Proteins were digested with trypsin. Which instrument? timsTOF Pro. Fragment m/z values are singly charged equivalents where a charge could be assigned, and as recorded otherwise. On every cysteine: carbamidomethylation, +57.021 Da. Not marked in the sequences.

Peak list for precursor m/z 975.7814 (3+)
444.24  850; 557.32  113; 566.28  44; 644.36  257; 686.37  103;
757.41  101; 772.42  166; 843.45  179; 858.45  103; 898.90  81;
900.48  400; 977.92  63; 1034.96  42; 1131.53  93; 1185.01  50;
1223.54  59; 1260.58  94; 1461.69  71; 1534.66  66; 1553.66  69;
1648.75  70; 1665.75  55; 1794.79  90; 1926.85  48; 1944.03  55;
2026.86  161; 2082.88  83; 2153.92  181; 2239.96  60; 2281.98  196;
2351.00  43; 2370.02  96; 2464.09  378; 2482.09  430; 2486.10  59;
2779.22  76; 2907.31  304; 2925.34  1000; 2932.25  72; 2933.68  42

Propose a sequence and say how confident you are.
KVEETVATSEM(ox)DESLECAGAQSLPAEK
Est. probability: 0.99

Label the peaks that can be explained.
[(444.24, "y4"), (557.32, "y5"), (566.28, "y11^2"), (644.36, "y6"), (686.37, "b6"), (757.41, "b7"), (772.42, "y7"), (843.45, "y8"), (858.45, "b8"), (900.48, "y9"), (977.92, "b17^2"), (1131.53, "y11"), (1185.01, "b22^2"), (1260.58, "y12"), (1534.66, "b14-H2O"), (1665.75, "b15"), (1794.79, "b16"), (2082.88, "b19"), (2153.92, "b20"), (2239.96, "y21"), (2281.98, "b21"), (2351.00, "b22-H2O"), (2464.09, "b23-H2O"), (2482.09, "b23"), (2779.22, "b26"), (2925.34, "prec")]

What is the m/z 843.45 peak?
At m/z 843.45 the ion is y8, which denotes the last 8 residues (AQSLPAEK), charge 1+.

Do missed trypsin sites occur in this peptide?
1 skipped, after K1.

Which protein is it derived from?
A-kinase anchor protein 12 (Akap12, Q9WTQ5), residues 1387 to 1413.